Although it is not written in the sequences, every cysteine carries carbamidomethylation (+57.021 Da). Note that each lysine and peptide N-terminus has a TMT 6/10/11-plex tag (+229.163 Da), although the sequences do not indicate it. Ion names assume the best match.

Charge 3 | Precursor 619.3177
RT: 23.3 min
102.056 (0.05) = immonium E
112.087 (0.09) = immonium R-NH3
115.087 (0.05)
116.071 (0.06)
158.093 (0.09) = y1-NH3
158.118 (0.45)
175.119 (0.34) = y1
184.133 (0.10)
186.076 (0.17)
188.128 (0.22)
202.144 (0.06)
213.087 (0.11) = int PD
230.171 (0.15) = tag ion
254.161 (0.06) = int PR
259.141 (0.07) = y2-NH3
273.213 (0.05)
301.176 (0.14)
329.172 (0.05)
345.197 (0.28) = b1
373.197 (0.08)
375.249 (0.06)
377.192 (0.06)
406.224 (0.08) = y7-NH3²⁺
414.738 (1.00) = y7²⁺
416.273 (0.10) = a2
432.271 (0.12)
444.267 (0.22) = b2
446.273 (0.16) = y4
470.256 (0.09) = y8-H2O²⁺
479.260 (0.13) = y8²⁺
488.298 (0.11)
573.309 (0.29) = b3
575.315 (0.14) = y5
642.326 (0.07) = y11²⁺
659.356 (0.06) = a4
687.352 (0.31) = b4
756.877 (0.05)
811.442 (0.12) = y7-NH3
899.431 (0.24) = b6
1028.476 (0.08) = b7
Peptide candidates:
1) DVENPDEPREGITR (0.99)
Modified residues: only the fixed ones; Monoisotopic mass: 1854.9275 Da; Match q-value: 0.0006; Protein match: RAB3 GTPase activating protein subunit 2 (Rab3gap2, E9QKE4); Position in protein: 963-976; Species: Mus musculus; Precursor neutral mass: 1854.931 Da; Stretches of unproven order: P5-D6, P8-R9, G11-T13

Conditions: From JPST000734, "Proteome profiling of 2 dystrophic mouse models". This one is from Mus musculus. Recorded for this sample: strain: C57BL/6 background; material: tibialis anterior muscle; health: mixed: healthy and Duchenne muscular dystrophy models; multiplexed genotypes: wild type, mdx, mdx52 (3 mice each); fraction: IEF fraction 24. Protein cleavage by trypsin. Spectra from Q Exactive, fragmentation method HCD.